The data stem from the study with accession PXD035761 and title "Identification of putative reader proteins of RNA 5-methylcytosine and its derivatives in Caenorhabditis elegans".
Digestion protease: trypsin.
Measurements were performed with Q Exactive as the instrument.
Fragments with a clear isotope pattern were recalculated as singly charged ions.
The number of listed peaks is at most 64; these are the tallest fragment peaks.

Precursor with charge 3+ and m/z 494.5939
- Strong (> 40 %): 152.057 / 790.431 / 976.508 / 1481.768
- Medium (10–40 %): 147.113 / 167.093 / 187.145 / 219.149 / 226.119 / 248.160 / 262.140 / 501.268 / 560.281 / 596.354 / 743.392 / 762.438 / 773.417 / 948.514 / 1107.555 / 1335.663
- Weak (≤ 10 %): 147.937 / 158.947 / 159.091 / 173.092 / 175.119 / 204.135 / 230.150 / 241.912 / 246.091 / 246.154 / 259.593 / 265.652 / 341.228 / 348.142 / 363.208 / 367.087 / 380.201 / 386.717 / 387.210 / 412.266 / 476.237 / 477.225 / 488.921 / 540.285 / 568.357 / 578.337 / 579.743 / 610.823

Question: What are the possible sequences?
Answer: RLAAPSH(+57.02)WMLDK - 90%

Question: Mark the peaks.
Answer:
- y1+, 147.113
- Imm-W, 159.091
- b5-H2O++, 246.154
- y2+, 262.140
- b3+, 341.228
- b7-H2O++, 386.717
- b7-NH3++, 387.210
- b4+, 412.266
- p-NH3+++, 488.921
- a6+, 568.357
- b6-H2O+, 578.337
- b6+, 596.354
- b10++, 610.823
- a7+, 762.438
- b7+, 790.431
- a8+, 948.514
- b8+, 976.508
- b9+, 1107.555
- b11+, 1335.663
- p+, 1481.768

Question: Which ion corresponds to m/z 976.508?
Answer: The peak at m/z 976.508 comes from b8+, that is, the first 8 residues (RLAAPSHW), charge 1+.

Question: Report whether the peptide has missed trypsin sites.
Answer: 1 missed, following R1.

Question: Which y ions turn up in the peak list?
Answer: y1 and y2.

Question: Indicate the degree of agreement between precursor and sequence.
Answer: The m/z should be 494.5942 in theory, so the error is -0.7 ppm.